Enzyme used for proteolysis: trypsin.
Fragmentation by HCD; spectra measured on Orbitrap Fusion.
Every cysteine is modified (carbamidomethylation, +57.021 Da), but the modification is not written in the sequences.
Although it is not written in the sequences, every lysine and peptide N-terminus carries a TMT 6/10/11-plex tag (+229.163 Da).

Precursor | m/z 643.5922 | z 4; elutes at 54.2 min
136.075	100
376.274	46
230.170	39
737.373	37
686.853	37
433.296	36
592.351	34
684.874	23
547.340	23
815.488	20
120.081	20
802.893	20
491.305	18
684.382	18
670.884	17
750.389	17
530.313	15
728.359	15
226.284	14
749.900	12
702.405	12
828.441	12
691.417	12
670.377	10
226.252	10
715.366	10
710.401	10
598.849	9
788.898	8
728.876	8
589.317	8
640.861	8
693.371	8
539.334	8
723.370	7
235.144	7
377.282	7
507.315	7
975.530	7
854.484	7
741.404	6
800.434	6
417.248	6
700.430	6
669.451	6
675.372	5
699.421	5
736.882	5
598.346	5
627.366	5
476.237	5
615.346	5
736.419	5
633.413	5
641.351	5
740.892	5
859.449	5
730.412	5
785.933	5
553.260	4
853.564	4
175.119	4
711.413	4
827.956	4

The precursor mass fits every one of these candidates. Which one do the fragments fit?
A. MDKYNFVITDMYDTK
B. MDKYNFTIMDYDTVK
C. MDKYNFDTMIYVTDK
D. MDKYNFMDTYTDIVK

C, i.e. MDKYNFDTMIYVTDK.

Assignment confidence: 99%
Fragment ions: Imm-Y 136.075, y1 376.274, intact tag 230.170, b8++ 737.373, b7++ 686.853, y3 592.351, b3-H2O 815.488, Imm-F 120.081, b9++ 802.893, y2 491.305, b8-H2O++ 728.359, y4 691.417, b8-NH3++ 728.876, y5 854.484, b3++ 417.248, b2 476.237, b10++ 859.449